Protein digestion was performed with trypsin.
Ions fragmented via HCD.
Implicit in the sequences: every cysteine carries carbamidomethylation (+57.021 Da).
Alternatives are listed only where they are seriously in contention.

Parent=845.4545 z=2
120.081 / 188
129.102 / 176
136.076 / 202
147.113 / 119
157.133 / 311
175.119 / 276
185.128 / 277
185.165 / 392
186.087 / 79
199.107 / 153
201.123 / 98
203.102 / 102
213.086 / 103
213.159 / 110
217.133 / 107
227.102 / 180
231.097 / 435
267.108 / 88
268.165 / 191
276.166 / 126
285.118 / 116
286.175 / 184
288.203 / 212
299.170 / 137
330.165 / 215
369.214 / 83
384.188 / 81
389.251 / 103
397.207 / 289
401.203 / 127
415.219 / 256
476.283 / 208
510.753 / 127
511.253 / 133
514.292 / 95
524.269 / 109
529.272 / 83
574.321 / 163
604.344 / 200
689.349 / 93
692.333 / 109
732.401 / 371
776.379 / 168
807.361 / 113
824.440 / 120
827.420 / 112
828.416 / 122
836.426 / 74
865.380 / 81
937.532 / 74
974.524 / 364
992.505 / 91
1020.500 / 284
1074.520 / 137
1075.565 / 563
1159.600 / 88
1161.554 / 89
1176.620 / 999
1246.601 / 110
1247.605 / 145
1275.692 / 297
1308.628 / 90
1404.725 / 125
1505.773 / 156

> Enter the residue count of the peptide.
Residues: 15.

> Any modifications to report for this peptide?
No reportable modification.

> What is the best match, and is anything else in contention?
{"AITEVTTELQQSLTR": "99%"}

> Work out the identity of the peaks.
{"a2": 157.133, "y1": 175.119, "b2": 185.128, "internal-VT": 201.123, "internal-TT": 203.102, "internal-TE-H2O": 213.086, "internal-TE": 231.097, "b3-H2O": 268.165, "y2": 276.166, "b3": 286.175, "internal-TEV": 330.165, "y3": 389.251, "b4-H2O": 397.207, "b4": 415.219, "y4": 476.283, "b5": 514.292, "y5": 604.344, "y6": 732.401, "b8-H2O": 827.420, "y8": 974.524, "y9": 1075.565, "y10-NH3": 1159.600, "y10": 1176.620, "y11": 1275.692, "y12": 1404.725, "y13": 1505.773}

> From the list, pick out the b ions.
b2, b3, b4 and b5.